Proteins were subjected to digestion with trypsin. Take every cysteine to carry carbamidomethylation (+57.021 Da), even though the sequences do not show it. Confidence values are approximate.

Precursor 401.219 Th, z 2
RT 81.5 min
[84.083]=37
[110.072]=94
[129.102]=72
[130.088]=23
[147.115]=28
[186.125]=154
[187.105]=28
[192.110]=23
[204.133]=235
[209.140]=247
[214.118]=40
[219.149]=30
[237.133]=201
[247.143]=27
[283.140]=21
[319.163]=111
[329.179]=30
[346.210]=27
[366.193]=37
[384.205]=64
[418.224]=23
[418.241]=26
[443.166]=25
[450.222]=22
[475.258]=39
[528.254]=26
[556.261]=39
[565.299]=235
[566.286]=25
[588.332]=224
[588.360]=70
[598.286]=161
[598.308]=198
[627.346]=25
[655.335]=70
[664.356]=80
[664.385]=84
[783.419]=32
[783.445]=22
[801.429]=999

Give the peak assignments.
- 147.12: y1
- 204.13: y2
- 319.16: y3
- 418.22: y4
- 565.30: y5
- 664.36: y6
- 237.13: b2
- 384.21: b3
- 598.31: b5
- 129.10: y1-H2O
- 130.09: y1-NH3
- 186.13: y2-H2O
- 187.11: y2-NH3
- 366.19: b3-H2O
- 209.14: a2
- 801.43: precursor
- 219.15: internal VF-CO
- 247.14: internal VF
- 346.21: internal VFV
- 110.07: immonium H

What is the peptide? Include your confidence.
* HVFVDGK [probable, 90%]

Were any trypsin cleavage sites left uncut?
Missed cleavages: none.

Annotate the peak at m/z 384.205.
m/z 384.205 is assigned as b3, that is, the first 3 residues (HVF), charge 1+.